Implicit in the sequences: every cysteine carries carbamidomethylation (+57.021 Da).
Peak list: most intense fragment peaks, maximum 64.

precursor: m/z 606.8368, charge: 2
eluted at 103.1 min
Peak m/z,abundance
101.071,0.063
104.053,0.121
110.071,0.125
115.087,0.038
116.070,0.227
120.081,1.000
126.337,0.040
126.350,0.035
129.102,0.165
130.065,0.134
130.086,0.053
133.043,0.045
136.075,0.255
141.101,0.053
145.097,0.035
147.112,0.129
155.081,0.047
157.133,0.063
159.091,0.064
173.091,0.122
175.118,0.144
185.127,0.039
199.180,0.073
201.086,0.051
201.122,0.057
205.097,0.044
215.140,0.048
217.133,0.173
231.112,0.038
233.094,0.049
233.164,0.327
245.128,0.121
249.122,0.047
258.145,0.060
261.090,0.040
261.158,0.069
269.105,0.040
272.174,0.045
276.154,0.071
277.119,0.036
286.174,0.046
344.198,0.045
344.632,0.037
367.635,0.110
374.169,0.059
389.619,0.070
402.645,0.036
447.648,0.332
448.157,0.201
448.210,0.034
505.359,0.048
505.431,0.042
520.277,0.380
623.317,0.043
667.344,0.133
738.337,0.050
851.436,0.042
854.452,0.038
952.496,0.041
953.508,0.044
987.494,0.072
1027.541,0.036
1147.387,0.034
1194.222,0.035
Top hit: LFTALFPFEK, probability 0.99
PTMs: none | Molecular formula: C62H89N11O14 | Precursor error: +0.0 ppm | Matched intensity: 40% | Bond coverage: 5 of 9 | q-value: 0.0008 | Protein: Integrin alpha-M (ITGAM, P11215) | Position in protein: 759-768 | Organism: Homo sapiens | Precursor neutral mass: 1211.659 Da
Peak assignments:
| m/z | ion |
|---|---|
| 147.112 | y1 |
| 276.154 | y2 |
| 520.277 | y4 |
| 667.344 | y5 |
| 952.496 | y8 |
| 261.158 | b2 |
| 129.102 | y1-H2O |
| 130.086 | y1-NH3 |
| 258.145 | y2-H2O |
| 344.198 | b3-H2O |
| 233.164 | a2 |
| 286.174 | TAL internal |
| 374.169 | PFE internal |
| 120.081 | immonium F |

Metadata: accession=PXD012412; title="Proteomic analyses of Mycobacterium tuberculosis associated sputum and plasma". The study covers Mycobacterium tuberculosis and Homo sapiens. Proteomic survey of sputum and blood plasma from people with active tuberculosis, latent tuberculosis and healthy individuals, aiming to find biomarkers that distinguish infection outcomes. Conditions of this sample: extract: FASP tryptic digest. Digestion protease: trypsin. Tandem mass spectra were obtained on Q Exactive by means of HCD fragmentation.